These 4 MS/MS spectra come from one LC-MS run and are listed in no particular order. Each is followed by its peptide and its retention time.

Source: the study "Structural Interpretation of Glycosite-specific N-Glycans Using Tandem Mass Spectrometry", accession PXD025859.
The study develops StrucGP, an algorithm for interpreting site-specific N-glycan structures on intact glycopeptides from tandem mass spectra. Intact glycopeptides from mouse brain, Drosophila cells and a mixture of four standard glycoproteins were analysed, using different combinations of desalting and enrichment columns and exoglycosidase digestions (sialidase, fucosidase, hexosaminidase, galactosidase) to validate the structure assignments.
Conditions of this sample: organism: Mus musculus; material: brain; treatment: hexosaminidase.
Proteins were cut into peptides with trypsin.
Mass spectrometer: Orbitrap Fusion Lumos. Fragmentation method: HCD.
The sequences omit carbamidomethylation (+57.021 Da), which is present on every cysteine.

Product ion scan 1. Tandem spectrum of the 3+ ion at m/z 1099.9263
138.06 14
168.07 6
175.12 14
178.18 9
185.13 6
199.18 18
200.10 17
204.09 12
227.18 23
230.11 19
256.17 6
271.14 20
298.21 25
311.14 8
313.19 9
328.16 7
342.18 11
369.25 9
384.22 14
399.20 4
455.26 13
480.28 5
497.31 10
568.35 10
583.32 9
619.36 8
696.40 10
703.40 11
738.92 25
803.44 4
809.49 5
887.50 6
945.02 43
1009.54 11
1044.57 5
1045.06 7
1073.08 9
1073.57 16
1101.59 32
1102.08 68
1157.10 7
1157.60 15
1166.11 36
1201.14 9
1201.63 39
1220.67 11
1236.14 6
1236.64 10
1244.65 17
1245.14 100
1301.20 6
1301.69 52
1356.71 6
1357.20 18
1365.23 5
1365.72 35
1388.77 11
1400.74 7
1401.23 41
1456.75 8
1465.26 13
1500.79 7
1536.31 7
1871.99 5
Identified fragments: 175.12 (y1 +R) | 887.50 (y8) | 619.36 (y11++ +PPR) | 703.40 (y13++ +PA) | 738.92 (y14++ +A) | 803.44 (y15++ +E) | 945.02 (y18++ +PSV) | 1009.54 (y19++ +Q[+0.9840]) | 1045.06 (y20++ +A) | 1073.57 (y21++ +G) | 1102.08 (y22++ +G) | 1166.11 (y23++ +Q) | 1201.63 (y24++ +A) | 1245.14 (y25++ +S) | 1301.69 (y26++ +L) | 1365.72 (y27++ +Q) | 1401.23 (y28++ +A) | 1465.26 (y29++ +Q) | 1500.79 (y30++ +A) | 1536.31 (y31++ +A) | 227.18 (b2 +IL) | 298.21 (b3 +A) | 369.25 (b4 +A) | 497.31 (b5 +Q) | 568.35 (b6 +A) | 696.40 (b7 +Q) | 809.49 (b8 +L) | 1220.67 (y11-NH3) | 1388.77 (y13-NH3) | 1871.99 (y18-NH3) | 1157.10 (y23-H2O++) | 1157.60 (y23-NH3++) | 1236.14 (y25-H2O++) | 1236.64 (y25-NH3++) | 1356.71 (y27-H2O++) | 1357.20 (y27-NH3++) | 1456.75 (y29-NH3++) | 480.28 (b5-NH3) | 199.18 (a2) | 185.13 (LA internal) | 200.10 (AQ internal) | 230.11 (TQ internal) | 256.17 (LAA internal) | 271.14 (AAQ internal) | 313.19 (AQL internal) | 328.16 (QAQ internal) | 342.18 (AAQA internal) | 384.22 (LAAQ internal) | 399.20 (AQAQ internal)
Proposed sequence: ILAAQAQLSAQGGAQ[+0.9840]PSVEAPAPPRPTATQLTR [fairly high, 85%]; else ILAAQAQLSAQ[+0.9840]GGAQPSVEAPAPPRPTATQLTR [very low, 15%]
The site of the modification is ambiguous.
RT: 60.8 min

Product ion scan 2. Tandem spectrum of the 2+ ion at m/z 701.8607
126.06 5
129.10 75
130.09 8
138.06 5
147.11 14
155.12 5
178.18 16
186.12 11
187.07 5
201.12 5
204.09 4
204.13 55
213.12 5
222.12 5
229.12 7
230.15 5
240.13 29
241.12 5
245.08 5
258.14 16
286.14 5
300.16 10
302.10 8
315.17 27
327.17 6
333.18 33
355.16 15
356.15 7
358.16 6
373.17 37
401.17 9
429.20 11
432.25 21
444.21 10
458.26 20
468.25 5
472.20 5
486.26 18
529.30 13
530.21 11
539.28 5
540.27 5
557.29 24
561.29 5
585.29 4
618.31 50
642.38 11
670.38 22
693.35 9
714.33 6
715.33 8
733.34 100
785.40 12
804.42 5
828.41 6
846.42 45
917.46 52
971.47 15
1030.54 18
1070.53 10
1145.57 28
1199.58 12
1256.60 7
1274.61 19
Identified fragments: 147.11 (y1 +K) | 204.13 (y2 +G) | 333.18 (y3 +E) | 432.25 (y4 +V) | 561.29 (y5 +E) | 618.31 (y6 +G) | 733.34 (y7 +N[+0.9840]) | 846.42 (y8 +I) | 917.46 (y9 +A) | 1030.54 (y10 +I) | 1145.57 (y11 +D) | 1274.61 (y12 +E) | 258.14 (b2 +KE) | 373.17 (b3 +D) | 486.26 (b4 +I) | 557.29 (b5 +A) | 670.38 (b6 +I) | 785.40 (b7 +N[+0.9840]) | 971.47 (b9 +GE) | 1070.53 (b10 +V) | 1199.58 (b11 +E) | 1256.60 (b12 +G) | 129.10 (y1-H2O) | 130.09 (y1-NH3) | 186.12 (y2-H2O) | 315.17 (y3-H2O) | 715.33 (y7-H2O) | 828.41 (y8-H2O) | 240.13 (b2-H2O) | 241.12 (b2-NH3) | 355.16 (b3-H2O) | 356.15 (b3-NH3) | 468.25 (b4-H2O) | 539.28 (b5-H2O) | 540.27 (b5-NH3) | 230.15 (a2) | 458.26 (a4) | 529.30 (a5) | 642.38 (a6) | 693.35 (precursor-NH3++) | 187.07 (GE internal) | 201.12 (DI-CO internal) | 229.12 (DI internal) | 245.08 (ED internal) | 286.14 (IN[+0.9840]G internal) | 300.16 (DIA internal) | 302.10 (N[+0.9840]GE internal) | 358.16 (EDI internal) | 401.17 (N[+0.9840]GEV internal) | 429.20 (EDIA internal)
Proposed sequence: KEDIAIN[+0.9840]GEVEGK [high, 99%]
RT: 39.2 min

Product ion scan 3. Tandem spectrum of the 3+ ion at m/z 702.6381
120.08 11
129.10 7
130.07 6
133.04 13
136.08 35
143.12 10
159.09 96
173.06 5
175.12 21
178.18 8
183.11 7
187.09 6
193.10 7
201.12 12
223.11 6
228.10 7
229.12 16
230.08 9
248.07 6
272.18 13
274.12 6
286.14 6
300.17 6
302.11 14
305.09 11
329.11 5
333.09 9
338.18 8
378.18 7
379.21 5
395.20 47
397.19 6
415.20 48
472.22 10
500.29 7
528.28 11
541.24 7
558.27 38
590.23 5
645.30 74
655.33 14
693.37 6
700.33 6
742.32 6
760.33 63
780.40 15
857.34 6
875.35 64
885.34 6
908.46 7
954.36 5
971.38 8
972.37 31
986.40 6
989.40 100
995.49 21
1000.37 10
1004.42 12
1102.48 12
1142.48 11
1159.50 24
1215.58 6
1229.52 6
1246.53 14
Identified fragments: 175.12 (y1 +R) | 338.18 (y2 +Y) | 395.20 (y3 +G) | 558.27 (y4 +Y) | 645.30 (y5 +S) | 760.33 (y6 +D) | 875.35 (y7 +D) | 989.40 (y8 +N) | 1102.48 (y9 +L) | 1159.50 (y10 +G) | 1246.53 (y11 +S) | 229.12 (b2 +LD) | 415.20 (b3 +W) | 528.28 (b4 +L) | 700.33 (b6 +GN[+0.9840]) | 1004.42 (b9 +CSG) | 378.18 (y3-NH3) | 541.24 (y4-NH3) | 742.32 (y6-H2O) | 857.34 (y7-H2O) | 971.38 (y8-H2O) | 972.37 (y8-NH3) | 1142.48 (y10-NH3) | 1229.52 (y11-NH3) | 397.19 (b3-H2O) | 986.40 (b9-H2O) | 201.12 (a2) | 500.29 (a4) | 173.06 (GN[+0.9840] internal) | 230.08 (ND internal) | 248.07 (CS internal) | 272.18 (WL-CO internal) | 274.12 (DW-CO internal) | 286.14 (LGN[+0.9840] internal) | 300.17 (WL internal) | 302.11 (DW internal) | 305.09 (CSG internal) | 333.09 (GN[+0.9840]C internal) | 472.22 (DWLG internal) | 133.04 (imm. C(cam)) | 136.08 (imm. Y) | 159.09 (imm. W)
Proposed sequence: LDWLGN[+0.9840]CSGLNDDSYGYR [fairly high, 95%]
RT: 79.5 min

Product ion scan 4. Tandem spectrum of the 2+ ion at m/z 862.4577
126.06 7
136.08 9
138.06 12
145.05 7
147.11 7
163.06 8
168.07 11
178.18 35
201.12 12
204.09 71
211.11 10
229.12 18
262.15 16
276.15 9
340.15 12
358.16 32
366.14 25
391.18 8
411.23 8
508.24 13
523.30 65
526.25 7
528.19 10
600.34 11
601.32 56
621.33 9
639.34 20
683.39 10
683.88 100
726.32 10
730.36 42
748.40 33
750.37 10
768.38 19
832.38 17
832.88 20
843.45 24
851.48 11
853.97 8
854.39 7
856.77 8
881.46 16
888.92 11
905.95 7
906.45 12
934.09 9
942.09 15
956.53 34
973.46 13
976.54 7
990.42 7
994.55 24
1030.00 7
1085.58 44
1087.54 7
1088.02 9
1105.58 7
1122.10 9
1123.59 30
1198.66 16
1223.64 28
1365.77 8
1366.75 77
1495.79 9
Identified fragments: 147.11 (y1 +K) | 276.15 (y2 +Q[+0.9840]) | 391.18 (y3 +D) | 601.32 (y5 +PI) | 730.36 (y6 +E) | 843.45 (y7 +L) | 956.53 (y8 +L) | 1085.58 (y9 +E) | 1198.66 (y10 +L) | 1366.75 (y12 +PA) | 683.88 (y12++) | 1495.79 (y13 +E) | 748.40 (y13++) | 229.12 (b2 +EV) | 358.16 (b3 +E) | 526.25 (b5 +PA) | 639.34 (b6 +L) | 768.38 (b7 +E) | 881.46 (b8 +L) | 994.55 (b9 +L) | 1123.59 (b10 +E) | 211.11 (b2-H2O) | 340.15 (b3-H2O) | 508.24 (b5-H2O) | 621.33 (b6-H2O) | 750.37 (b7-H2O) | 976.54 (b9-H2O) | 1105.58 (b10-H2O) | 201.12 (a2) | 411.23 (EPAL internal)
Proposed sequence: EVEPALELLEPIDQ[+0.9840]K [high, 99%]
RT: 84.4 min